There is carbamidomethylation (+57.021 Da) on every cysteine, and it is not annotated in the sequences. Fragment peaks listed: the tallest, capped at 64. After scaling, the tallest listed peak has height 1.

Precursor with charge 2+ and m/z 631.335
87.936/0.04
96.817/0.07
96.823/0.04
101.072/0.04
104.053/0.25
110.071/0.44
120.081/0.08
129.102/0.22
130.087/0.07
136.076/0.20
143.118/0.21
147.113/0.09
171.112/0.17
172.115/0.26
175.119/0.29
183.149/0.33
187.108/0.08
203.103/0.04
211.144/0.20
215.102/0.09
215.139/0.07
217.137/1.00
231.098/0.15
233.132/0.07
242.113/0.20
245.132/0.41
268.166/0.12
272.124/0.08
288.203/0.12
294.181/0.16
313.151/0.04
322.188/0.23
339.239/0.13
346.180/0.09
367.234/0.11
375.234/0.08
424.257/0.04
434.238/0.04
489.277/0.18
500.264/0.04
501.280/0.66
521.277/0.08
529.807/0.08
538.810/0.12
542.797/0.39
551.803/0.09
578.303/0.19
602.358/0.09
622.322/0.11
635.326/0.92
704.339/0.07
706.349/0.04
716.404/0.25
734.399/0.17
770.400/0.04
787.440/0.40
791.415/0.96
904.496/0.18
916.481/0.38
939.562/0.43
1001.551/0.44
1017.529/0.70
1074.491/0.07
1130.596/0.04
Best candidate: MLTEANLNSLR
Confidence in the match: high
Monoisotopic mass: 1260.6496 Da
Explained intensity: 33%
Bonds covered: 9 of 10
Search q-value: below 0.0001
Source protein: L-glyceraldehyde 3-phosphate reductase (gpr, Q8X529)
Observed mass: 1260.655 Da
Stretches of unproven order: M1-L2
Fragment ions: 175.119: y1 | 288.203: y2 | 375.234: y3 | 489.277: y4 | 602.358: y5 | 716.404: y6 | 787.440: y7 | 916.481: y8 | 1017.529: y9 | 245.132: b2 | 346.180: b3 | 500.264: y9-H2O 2+ | 217.137: a2 | 622.322: p-H2O 2+ | 104.053: M immonium

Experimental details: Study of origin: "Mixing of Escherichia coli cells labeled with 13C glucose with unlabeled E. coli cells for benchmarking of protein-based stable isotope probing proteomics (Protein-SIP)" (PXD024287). Taxonomy: Escherichia coli. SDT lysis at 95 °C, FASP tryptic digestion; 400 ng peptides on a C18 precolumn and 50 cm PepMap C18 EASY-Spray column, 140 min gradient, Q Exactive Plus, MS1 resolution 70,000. Conditions of this sample: strain: K-12; material: cell pellet; medium: M9 minimal medium with glucose. The protease used was trypsin. MS instrument: Q Exactive Plus | fragmentation: HCD.